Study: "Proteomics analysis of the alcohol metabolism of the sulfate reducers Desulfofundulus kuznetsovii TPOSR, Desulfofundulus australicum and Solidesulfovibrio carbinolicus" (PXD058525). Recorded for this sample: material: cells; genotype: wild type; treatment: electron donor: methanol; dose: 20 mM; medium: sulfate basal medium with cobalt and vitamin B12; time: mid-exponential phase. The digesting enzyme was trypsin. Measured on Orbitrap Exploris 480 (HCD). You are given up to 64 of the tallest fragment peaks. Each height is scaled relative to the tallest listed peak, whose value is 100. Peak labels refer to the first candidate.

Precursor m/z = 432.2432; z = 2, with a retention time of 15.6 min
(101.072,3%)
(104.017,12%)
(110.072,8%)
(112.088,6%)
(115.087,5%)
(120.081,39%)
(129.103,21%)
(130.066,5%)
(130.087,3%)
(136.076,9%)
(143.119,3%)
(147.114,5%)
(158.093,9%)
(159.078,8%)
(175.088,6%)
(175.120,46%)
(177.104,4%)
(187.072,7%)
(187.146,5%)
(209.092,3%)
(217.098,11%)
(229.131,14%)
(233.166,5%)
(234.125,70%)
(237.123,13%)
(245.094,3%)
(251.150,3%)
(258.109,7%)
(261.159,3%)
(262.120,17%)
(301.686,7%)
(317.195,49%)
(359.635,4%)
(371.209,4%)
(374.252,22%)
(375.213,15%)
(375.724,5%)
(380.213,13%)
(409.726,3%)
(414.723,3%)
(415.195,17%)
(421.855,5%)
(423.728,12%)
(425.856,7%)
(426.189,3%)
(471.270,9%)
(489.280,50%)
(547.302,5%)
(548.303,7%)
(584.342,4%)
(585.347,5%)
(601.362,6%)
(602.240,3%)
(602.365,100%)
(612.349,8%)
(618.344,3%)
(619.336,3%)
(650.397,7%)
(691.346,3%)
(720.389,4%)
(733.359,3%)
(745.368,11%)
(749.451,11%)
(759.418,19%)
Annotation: 112.088 [imm(R-NH3)], 120.081 [imm(F)], 158.093 [y1-NH3], 159.078 [internal-DA-CO], 175.120 [y1], 187.072 [internal-DA], 233.166 [internal-FL-CO], 234.125 [a2], 245.094 [b2-NH3], 261.159 [internal-FL], 262.120 [b2], 301.686 [y5++], 374.252 [y3], 423.728 [precursor-NH3++], 471.270 [y4-H2O], 489.280 [y4], 602.365 [y5]
Likeliest peptide: NFLDAKR
Assignment confidence: 98%
Molecular formula: C38H62N12O11
Monoisotopic mass: 862.4661 Da
Mass error: +6.6 ppm
Intensity explained: 53%
Cleavages seen: 4 of 6